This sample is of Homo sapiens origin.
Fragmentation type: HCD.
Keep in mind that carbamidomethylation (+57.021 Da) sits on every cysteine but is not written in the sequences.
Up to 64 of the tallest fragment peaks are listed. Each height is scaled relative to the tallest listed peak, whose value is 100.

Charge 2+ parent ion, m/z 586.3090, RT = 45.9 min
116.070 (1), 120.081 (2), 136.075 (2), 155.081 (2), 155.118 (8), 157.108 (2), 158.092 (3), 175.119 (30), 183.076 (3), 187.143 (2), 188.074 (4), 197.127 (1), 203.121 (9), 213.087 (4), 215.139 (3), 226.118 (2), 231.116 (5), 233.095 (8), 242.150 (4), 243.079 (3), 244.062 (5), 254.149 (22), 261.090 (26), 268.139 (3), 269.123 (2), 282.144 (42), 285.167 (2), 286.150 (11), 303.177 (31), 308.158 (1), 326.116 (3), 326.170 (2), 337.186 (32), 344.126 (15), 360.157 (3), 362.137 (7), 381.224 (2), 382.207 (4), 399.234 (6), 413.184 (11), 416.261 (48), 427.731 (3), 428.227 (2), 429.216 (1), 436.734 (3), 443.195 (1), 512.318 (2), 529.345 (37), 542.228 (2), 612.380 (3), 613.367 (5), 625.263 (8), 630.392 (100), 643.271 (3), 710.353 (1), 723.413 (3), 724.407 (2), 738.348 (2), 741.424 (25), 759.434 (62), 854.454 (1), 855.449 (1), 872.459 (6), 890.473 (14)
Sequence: [Gln->pyro-Glu]-QAVMETLLQR [0.99]
PTMs: cyclisation to pyroglutamate on the N-terminus; Chemical formula: C50H86N14O16S; Precursor mass error: -2.8 ppm; From protein: AT-rich interactive domain-containing protein 3A (ARID3A, Q99856); Taxon: Homo sapiens; Order not shown by the fragments: Q1-A2
Marked peaks: 630.392 [y5], 759.434 [y6], 416.261 [y3], 282.144 [b3], 529.345 [y4], 303.177 [y2], 175.119 [y1], 261.090 [ME internal], 741.424 [y6-H2O], 254.149 [a3], 344.126 [MET-H2O internal], 890.473 [y7], 286.150 [y2-NH3], 413.184 [b4], 203.121 [VM-CO internal], 625.263 [b6-H2O], 233.095 [ME-CO internal], 362.137 [MET internal], 399.234 [y3-NH3], 872.459 [y7-H2O], 613.367 [y5-NH3], 231.116 [VM internal], 242.150 [LQ internal], 243.079 [ME-H2O internal], 643.271 [b6], 612.380 [y5-H2O], 436.734 [y7-H2O^2], 360.157 [VME internal], 158.092 [y1-NH3], 183.076 [b2], 215.139 [TL internal], 285.167 [y2-H2O], 187.143 [TL-CO internal], 512.318 [y4-NH3], 155.081 [a2], 738.348 [b7-H2O], 542.228 [b5], 157.108 [y1-H2O], 197.127 [TL-H2O internal]